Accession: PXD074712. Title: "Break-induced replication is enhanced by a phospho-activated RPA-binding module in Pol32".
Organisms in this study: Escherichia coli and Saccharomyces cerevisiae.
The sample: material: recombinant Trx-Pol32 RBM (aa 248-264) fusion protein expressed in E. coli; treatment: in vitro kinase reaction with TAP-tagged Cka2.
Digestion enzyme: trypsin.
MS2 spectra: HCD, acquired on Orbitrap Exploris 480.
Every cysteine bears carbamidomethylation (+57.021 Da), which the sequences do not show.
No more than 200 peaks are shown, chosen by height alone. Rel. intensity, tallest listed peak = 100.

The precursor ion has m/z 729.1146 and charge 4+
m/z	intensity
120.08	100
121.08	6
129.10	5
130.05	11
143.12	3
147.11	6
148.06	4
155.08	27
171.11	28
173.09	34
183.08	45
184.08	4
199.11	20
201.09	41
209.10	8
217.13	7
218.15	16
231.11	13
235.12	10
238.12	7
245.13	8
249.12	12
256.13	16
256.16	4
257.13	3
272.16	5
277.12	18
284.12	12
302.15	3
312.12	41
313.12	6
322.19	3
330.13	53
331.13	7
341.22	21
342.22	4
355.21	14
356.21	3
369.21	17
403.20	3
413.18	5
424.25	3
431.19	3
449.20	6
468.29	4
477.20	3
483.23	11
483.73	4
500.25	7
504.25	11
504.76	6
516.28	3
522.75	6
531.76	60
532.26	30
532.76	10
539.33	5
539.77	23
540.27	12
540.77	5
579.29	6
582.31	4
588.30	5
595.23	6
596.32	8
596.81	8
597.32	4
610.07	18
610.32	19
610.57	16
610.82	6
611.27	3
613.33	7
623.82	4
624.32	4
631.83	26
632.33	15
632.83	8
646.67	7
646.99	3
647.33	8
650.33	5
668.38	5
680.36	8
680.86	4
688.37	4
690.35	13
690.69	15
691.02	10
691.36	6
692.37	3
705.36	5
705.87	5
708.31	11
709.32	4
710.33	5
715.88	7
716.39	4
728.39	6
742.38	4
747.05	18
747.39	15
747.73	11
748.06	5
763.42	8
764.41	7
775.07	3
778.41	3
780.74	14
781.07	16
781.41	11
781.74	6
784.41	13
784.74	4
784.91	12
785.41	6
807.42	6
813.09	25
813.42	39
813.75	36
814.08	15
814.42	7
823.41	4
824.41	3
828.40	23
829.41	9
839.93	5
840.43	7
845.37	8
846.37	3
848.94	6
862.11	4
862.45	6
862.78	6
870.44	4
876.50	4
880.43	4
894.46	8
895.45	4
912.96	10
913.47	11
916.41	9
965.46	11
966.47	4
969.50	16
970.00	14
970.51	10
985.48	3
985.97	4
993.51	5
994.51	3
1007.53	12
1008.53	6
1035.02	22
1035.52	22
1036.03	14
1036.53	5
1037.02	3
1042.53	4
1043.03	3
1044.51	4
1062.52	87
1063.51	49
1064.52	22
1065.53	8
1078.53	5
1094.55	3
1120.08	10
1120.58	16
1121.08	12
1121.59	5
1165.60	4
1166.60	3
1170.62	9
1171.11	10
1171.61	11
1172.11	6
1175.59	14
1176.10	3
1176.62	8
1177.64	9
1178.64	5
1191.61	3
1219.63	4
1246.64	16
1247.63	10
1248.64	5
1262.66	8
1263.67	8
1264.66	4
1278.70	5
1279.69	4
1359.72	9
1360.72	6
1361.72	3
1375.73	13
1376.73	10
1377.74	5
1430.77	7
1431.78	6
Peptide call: EAEFPTGIMLEQHAIAIPHCEAIHAK (prob. 0.99)
Share of listed intensity explained: 67%
Bond coverage: 22 of 25
Measured neutral mass: 2912.429 Da
Peaks accounted for: 120.08 is imm F; 1062.52 is y9; 531.76 is y9^2; 330.13 is b3; 1063.51 is y9 iso1; 183.08 is b2-H2O; 312.12 is b3-H2O; 201.09 is b2; 813.42 is y22^3 iso1; 813.75 is y22^3 iso2; 173.09 is a2; 532.26 is y9^2 iso1; 171.11 is int(GI); 813.09 is y22^3; 828.40 is y7; 1064.52 is y9 iso2; 1035.52 is y18^2 iso1; 1035.02 is y18^2; 199.11 is int(PT); 747.05 is y20^3; 277.12 is int(EF); 369.21 is int(PTGI); 218.15 is y2; 1246.64 is y11; 781.07 is y21^3 iso1; 256.13 is int(PTG); 1120.58 is y20^2 iso1; 969.50 is y17^2; 747.39 is y20^3 iso1; 690.69 is y18^3 iso1; 970.00 is y17^2 iso1; 355.21 is y3; 780.74 is y21^3; 1036.03 is y18^2 iso2; 690.35 is y18^3; 784.41 is y14^2; 249.12 is int(EF-CO); 1121.08 is y20^2 iso2; 784.91 is y14^2 iso1; 913.47 is y16^2 iso1; 483.23 is y8^2; 781.41 is y21^3 iso2; 708.31 is int(PHCEAI); 747.73 is y20^3 iso2; 965.46 is y8; 235.12 is int(PH); 532.76 is y9^2 iso2; 1120.08 is y20^2; 912.96 is y16^2; 691.02 is y18^3 iso2; 970.51 is y17^2 iso2; 1359.72 is y12; 680.36 is y12^2; 209.10 is int(HA); 1065.53 is y9 iso3; 245.13 is int(FP); 238.12 is int(PTG-H2O); 331.13 is b3 iso1; 500.25 is int(PTGIM); 715.88 is y13^2; 646.67 is y17^3; 840.43 is y15-NH3^2 iso1; 217.13 is int(FP-CO); 595.23 is int(PHCEA); 1360.72 is y12 iso1; 147.11 is y1; 313.12 is b3-H2O iso1; 862.45 is y23^3 iso1; 862.78 is y23^3 iso2; 785.41 is y14^2 iso2; 121.08 is imm F iso1; 522.75 is y9-H2O^2; 691.36 is y18^3 iso3; 449.20 is a4; 781.74 is y21^3 iso3; 1121.59 is y20^2 iso3; 588.30 is y10^2; 1036.53 is y18^2 iso3; 668.38 is y6; 272.16 is int(TGI); 839.93 is y15-NH3^2; 129.10 is y1-H2O; 539.33 is y5; 748.06 is y20^3 iso3; 966.47 is y8 iso1; 623.82 is y11^2; 468.29 is y4; 483.73 is y8^2 iso1; 680.86 is y12^2 iso1; 709.32 is int(PHCEAI) iso1; 716.39 is y13^2 iso1; 184.08 is b2-H2O iso1; 862.11 is y23^3; 624.32 is y11^2 iso1; 256.16 is int(AIA); 1361.72 is y12 iso2; 257.13 is int(PTG) iso1; 477.20 is b4; 143.12 is int(GI-CO); 356.21 is y3 iso1; 403.20 is int(FPTG); 322.19 is int(HAI)